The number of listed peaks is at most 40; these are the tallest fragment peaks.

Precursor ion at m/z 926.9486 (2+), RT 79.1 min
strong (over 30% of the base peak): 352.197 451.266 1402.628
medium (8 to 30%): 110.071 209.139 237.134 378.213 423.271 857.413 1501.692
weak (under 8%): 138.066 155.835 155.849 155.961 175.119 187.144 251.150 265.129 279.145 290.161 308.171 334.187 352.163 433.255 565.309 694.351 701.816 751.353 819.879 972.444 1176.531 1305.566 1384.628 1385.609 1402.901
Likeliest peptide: TIHVPEGFDYELYNR (high)
Theoretical neutral mass: 1851.8792 Da; Mass error: +1.9 ppm; Share of listed intensity explained: 91%; Bond coverage: 10 of 14; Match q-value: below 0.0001; From protein: UDP-arabinopyranose mutase (AXG93_3217s1290, A0A176VXK0); Precursor neutral mass: 1851.883 Da
Annotation:
imm H	110.071
y1	175.119
a2	187.144
internal HV-CO	209.139
internal HV	237.134
internal IH	251.150
b3-H2O	334.187
b3	352.197
a4	423.271
b4-H2O	433.255
b4	451.266
y4	565.309
y5	694.351
y11²⁺	701.816
y12²⁺	751.353
y13²⁺	819.879
y6	857.413
y7	972.444
y9	1176.531
y10	1305.566
y11-NH3	1385.609
y11	1402.628
y12	1501.692

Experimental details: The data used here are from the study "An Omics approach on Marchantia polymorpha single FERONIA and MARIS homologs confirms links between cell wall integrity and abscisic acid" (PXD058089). Species: Marchantia polymorpha. Proteolysis was carried out with trypsin. The peptide ions were fragmented by HCD; the mass spectrometer was Q Exactive Plus.